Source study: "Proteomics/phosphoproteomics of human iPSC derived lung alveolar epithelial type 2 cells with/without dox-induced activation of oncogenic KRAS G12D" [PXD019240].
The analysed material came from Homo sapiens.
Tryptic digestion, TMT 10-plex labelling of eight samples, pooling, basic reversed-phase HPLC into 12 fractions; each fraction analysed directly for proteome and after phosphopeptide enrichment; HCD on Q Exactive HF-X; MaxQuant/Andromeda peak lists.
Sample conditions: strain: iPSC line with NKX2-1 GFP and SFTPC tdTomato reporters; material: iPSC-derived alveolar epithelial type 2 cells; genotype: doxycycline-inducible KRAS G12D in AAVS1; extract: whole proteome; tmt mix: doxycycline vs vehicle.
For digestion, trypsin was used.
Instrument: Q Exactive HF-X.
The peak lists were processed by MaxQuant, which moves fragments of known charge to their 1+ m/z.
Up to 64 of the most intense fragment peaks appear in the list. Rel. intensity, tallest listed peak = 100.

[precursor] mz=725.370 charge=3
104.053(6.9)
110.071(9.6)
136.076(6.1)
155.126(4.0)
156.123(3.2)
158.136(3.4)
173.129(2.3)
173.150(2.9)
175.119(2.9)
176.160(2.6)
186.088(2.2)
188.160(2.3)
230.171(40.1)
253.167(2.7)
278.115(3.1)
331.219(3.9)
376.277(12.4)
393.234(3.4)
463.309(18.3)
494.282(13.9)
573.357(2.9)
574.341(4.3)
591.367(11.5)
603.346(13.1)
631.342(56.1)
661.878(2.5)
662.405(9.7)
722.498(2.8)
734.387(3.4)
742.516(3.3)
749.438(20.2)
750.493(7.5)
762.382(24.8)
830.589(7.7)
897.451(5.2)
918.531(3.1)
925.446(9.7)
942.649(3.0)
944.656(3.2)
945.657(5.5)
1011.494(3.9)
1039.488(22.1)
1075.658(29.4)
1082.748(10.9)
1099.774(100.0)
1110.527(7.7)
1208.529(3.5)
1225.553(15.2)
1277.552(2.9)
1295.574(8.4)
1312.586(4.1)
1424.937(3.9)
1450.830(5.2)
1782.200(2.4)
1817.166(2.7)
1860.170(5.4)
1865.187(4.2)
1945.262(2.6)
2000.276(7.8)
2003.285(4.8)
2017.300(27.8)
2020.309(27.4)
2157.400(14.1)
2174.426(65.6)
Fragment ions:
m/z 104.053: immonium M
m/z 110.071: immonium H
m/z 136.076: immonium Y
m/z 230.171: intact tag
m/z 331.219: b1+
m/z 376.277: y1+
m/z 463.309: y2+
m/z 494.282: b2+
m/z 573.357: y3-H2O+
m/z 574.341: y3-NH3+
m/z 591.367: y3+
m/z 603.346: a3+
m/z 631.342: b3+
m/z 662.405: y4+
m/z 734.387: a4+
m/z 749.438: y5+
m/z 762.382: b4+
m/z 897.451: a5+
m/z 925.446: b5+
m/z 1011.494: a6+
m/z 1039.488: b6+
m/z 1110.527: b7+
m/z 1208.529: b8-NH3+
m/z 1225.553: b8+
m/z 1312.586: b9+
Best candidate: (tmt)-TYHMYNADSISAQSK(tmt), 0.99
Modified residues: a TMT 6/10/11-plex tag on the N-terminus and a TMT 6/10/11-plex tag on K15 | Theoretical neutral mass: 2173.0879 Da | Observed mass: 2173.088 Da